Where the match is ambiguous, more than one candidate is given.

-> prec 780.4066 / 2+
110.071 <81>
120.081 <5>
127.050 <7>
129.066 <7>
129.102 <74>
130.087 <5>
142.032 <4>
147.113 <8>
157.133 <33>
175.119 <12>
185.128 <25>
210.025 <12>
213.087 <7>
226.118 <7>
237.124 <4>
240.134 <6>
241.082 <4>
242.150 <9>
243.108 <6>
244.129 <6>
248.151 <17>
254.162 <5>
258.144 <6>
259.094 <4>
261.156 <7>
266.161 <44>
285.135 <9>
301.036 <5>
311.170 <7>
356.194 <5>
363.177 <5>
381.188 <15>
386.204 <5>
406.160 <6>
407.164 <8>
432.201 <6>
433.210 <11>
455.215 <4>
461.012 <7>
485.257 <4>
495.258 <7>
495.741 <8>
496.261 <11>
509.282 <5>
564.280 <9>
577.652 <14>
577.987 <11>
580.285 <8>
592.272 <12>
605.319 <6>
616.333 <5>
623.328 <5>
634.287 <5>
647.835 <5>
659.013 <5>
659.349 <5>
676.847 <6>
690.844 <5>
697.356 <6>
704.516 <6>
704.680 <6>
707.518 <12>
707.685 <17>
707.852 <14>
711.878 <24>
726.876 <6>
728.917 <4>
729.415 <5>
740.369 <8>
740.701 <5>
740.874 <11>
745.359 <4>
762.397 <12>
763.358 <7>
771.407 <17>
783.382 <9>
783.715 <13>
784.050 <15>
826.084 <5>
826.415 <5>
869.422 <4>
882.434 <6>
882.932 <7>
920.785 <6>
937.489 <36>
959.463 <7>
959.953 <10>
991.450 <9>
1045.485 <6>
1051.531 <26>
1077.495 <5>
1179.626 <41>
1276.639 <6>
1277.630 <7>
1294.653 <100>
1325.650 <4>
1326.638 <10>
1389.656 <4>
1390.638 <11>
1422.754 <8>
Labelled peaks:
m/z 110.071: immonium H
m/z 120.081: immonium F
m/z 175.119: y1+
m/z 244.129: int KN(deam)
m/z 248.151: b2-H2O+
m/z 266.161: b2+
m/z 363.177: b3-H2O+
m/z 381.188: b3+
m/z 433.210: y4+
m/z 509.282: b4+
m/z 580.285: y5+
m/z 605.319: b5-H2O+
m/z 623.328: b5+
m/z 647.835: y11++
m/z 711.878: y12++
m/z 771.407: precursor-H2O++
m/z 937.489: y8+
m/z 1051.531: y9+
m/z 1179.626: y10+
m/z 1276.639: y11-H2O+
m/z 1277.630: y11-NH3+
m/z 1294.653: y11+
m/z 1422.754: y12+
Peptide candidates:
- HKN(deam)KNPFLFGSNR (high)
Modifications: deamidation on N3; Bonds covered: 8 of 12; Residues whose order the peaks leave open: P6-L8, G10-N12

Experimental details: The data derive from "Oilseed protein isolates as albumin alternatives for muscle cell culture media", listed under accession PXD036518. Experimental condition: organism: Glycine max; material: soybean protein isolate; extract: alkaline extraction, acid precipitation, soluble at pH 7.2, ultrafiltration 3 kDa. Cleaved with trypsin. The fragmentation method was HCD, and the measurements were made on Orbitrap Exploris 480.